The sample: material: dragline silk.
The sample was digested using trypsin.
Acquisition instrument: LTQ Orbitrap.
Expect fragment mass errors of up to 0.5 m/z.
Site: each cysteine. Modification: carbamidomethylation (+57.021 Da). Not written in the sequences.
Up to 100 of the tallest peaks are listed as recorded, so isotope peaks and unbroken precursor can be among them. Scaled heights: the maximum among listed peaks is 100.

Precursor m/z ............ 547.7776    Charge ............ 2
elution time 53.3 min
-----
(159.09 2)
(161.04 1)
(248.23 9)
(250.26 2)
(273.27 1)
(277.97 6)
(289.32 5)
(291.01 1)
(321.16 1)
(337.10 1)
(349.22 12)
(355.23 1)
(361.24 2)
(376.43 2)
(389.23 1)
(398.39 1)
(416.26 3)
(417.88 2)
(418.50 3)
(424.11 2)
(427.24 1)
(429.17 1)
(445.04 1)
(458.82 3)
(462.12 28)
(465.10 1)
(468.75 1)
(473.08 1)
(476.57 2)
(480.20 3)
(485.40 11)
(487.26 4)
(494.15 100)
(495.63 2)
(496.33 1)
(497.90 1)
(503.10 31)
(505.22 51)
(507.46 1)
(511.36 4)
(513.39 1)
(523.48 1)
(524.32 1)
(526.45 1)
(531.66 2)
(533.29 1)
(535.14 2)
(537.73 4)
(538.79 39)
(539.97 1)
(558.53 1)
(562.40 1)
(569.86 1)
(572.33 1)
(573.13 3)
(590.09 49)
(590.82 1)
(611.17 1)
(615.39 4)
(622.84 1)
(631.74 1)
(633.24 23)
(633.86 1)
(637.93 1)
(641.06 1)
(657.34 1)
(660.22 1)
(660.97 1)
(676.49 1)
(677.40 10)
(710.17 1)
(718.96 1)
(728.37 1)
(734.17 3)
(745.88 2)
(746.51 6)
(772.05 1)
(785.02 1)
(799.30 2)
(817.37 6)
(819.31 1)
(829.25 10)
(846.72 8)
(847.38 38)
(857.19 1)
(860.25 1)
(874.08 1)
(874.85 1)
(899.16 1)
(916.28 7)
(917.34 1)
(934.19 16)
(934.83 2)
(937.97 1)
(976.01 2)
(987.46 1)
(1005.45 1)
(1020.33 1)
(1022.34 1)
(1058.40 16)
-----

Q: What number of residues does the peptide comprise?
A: Length: 11 residues.

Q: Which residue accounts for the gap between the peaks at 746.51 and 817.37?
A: It works out to 70.86, which fits alanine (A) (residue mass 71.04).

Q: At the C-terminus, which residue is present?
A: Alanine, written A.

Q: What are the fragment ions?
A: y3 at 248.23, y6 at 505.22, y7 at 633.24, y8 at 746.51, y9 at 817.37, b2 at 277.97, b3 at 349.22, b4 at 462.12, b5 at 590.09, b6 at 677.40, b7 at 734.17, b8 at 847.38, b9 at 934.19, y6-H2O at 487.26, y7-H2O at 615.39, b5-NH3 at 573.13, b8-H2O at 829.25, b9-H2O at 916.28, precursor-H2O++ at 538.79

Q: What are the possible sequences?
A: NYALQSGLSAA
ID confidence: secure, 99%

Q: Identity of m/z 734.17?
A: The annotation at m/z 734.17 is b7, which stands for the first 7 residues (NYALQSG), charge 1+.

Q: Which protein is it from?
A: Major ampullate spidroin 3B variant 1 (MaSp3B1, A0A8X6QY90), residues 540 to 550.

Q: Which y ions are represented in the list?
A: y3, y6, y7, y8 and y9.

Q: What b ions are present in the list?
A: b2, b3, b4, b5, b6, b7, b8 and b9.